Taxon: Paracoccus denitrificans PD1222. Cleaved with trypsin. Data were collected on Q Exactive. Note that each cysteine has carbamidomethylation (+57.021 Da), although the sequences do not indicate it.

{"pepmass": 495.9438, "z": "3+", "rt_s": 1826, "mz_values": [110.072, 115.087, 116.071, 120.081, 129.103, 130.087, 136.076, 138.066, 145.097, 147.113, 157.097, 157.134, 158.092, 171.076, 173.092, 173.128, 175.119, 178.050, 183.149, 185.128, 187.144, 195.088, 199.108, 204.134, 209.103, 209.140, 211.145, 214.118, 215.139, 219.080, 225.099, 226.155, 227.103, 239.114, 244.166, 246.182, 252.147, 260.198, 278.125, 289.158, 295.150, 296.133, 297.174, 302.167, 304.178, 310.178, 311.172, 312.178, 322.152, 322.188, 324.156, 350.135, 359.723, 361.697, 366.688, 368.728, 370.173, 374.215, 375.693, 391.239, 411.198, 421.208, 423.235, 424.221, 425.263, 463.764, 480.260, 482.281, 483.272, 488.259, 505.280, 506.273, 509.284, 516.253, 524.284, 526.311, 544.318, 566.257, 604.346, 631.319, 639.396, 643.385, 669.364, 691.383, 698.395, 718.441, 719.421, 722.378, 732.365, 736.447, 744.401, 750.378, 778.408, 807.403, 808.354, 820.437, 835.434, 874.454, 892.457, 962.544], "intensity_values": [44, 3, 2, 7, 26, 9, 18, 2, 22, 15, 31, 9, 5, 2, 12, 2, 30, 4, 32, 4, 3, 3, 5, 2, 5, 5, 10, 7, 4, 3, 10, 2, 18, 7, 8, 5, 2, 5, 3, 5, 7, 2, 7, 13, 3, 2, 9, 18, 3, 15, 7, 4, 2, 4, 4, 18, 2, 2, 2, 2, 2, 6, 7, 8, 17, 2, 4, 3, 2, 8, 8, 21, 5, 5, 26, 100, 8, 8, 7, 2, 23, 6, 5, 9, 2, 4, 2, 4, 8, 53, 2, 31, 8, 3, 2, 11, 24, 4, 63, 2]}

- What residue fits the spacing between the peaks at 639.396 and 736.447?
  The gap comes to 97.051. The residue that fits is proline (P), residue mass 97.053.

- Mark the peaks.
  175.119 y1 +R
312.178 y2 +H
425.263 y3 +L
526.311 y4 +T
639.396 y5 +I
736.447 y6 +P
368.728 y6²⁺
962.544 y8 +PE
185.128 b2 +LA
322.188 b3 +H
423.235 b4 +T
524.284 b5 +T
311.172 b6²⁺ +P
750.378 b7 +E
375.693 b7²⁺
424.221 b8²⁺ +P
158.092 y1-NH3
295.150 y2-NH3
509.284 y4-NH3
718.441 y6-H2O
719.421 y6-NH3
359.723 y6-H2O²⁺
304.178 b3-H2O
506.273 b5-H2O
302.167 b6-H2O²⁺
732.365 b7-H2O
366.688 b7-H2O²⁺
157.134 a2
183.149 int. PI-CO
187.144 int. IT-CO
199.108 int. TP
209.103 int. AH
211.145 int. PI
215.139 int. IT
227.103 int. PE
239.114 int. HT
324.156 int. PEP
411.198 int. AHTT
110.072 Imm-H

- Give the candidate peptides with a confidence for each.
  LAHTTPEPITLHR
Conf.: 99%
Probably mixed in: VGGSSVNMLK/2 at m/z 496.26, with y1 147.113, b2 157.097, b3 214.118, y2 260.198, y3 391.239, y4 505.280, y5 604.346, y6 691.383, y8 835.434, y9 892.457